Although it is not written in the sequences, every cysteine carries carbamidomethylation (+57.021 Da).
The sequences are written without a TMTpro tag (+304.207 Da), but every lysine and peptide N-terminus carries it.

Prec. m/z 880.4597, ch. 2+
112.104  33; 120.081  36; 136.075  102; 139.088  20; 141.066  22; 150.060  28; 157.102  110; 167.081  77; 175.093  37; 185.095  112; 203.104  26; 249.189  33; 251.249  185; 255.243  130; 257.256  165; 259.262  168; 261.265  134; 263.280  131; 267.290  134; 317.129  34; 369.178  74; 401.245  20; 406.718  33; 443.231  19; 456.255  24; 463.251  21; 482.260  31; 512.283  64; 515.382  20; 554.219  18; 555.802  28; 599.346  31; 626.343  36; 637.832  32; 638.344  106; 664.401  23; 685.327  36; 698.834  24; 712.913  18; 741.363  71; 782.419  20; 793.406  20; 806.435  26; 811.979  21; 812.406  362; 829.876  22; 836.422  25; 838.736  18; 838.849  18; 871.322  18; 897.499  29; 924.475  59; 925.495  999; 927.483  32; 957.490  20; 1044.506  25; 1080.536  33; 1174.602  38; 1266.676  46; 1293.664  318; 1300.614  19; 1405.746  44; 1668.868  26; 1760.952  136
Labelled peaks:
  150.060 y1
  626.343 b3
  741.363 b4
  812.406 b5
  925.495 b6
  1293.664 b10-H2O
  897.499 a6
  136.075 imm Y
Possible peptides:
- SAYDALPSTTIVSM (45%)

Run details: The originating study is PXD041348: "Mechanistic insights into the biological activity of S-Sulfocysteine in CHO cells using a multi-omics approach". Source species: Cricetulus griseus. The proteins had been digested by trypsin. Spectrometer: timsTOF Pro.